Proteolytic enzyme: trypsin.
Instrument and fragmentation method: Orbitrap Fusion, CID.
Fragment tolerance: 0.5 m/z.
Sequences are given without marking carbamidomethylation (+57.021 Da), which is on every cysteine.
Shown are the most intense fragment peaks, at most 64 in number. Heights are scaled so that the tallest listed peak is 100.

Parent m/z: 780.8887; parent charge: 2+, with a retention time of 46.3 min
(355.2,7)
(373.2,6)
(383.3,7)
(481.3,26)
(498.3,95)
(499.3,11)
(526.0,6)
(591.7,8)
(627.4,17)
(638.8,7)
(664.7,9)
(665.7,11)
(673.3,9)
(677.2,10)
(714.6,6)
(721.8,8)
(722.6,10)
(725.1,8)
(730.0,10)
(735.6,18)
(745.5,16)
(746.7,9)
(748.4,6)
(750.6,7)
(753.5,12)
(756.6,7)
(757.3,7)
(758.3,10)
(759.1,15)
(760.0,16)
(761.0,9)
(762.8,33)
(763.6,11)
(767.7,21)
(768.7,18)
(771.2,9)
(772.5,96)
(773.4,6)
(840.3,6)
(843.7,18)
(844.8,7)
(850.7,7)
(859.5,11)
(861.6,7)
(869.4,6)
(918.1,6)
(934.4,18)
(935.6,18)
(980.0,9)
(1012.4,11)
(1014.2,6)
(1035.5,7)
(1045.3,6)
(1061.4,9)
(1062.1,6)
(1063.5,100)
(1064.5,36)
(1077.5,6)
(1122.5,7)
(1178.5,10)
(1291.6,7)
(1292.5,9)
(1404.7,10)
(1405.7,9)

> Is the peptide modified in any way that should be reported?
Negative.

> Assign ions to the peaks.
y5 at 673.3 | y7 at 934.4 | y8 at 1063.5 | y9 at 1178.5 | y10 at 1291.6 | y11 at 1404.7 | b3 at 383.3 | b4 at 498.3 | b5 at 627.4 | b8 at 1035.5 | b9 at 1122.5 | y6-NH3 at 757.3 | b4-NH3 at 481.3 | a3 at 355.2 | b4 M+1 at 499.3 | y8 M+1 at 1064.5 | y11 M+1 at 1405.7

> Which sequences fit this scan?
1) RLIDECTFSYTR	0.99